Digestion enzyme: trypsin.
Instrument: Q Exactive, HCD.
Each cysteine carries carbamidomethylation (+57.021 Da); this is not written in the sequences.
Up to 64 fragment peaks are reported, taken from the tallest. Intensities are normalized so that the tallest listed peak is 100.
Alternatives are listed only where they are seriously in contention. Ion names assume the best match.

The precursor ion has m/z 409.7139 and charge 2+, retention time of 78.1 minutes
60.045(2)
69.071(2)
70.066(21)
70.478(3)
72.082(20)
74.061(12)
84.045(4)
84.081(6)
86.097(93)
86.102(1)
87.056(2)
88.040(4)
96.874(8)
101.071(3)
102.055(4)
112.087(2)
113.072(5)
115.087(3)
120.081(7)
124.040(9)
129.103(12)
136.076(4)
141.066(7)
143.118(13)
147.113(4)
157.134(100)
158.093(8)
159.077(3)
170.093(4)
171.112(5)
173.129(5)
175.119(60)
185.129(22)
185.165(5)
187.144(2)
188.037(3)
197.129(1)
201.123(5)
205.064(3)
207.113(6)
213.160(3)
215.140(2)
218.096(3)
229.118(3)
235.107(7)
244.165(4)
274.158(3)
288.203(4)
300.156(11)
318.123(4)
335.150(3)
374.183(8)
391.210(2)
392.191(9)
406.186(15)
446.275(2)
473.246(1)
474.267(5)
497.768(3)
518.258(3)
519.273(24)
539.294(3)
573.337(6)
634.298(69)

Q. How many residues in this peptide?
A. Peptide length = 7 residues.

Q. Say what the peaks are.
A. 175.119 y1; 335.150 y2; 406.186 y3; 519.273 y4; 634.298 y5; 185.129 b2; 300.156 b3; 158.093 y1-NH3; 318.123 y2-NH3; 157.134 a2; 201.123 int. ID-CO; 229.118 int. ID; 86.097 Imm-L/I; 88.040 Imm-D; 112.087 Imm-R-NH3

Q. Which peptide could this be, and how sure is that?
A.
1. AIDLACR: 95%

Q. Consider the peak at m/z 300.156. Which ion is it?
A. Peak at m/z 300.156, assigned b3: the first 3 residues (AID), charge 1+.

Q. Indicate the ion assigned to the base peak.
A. You are looking at a2 at m/z 157.134, which corresponds to the first 2 residues (AI), charge 1+, minus CO.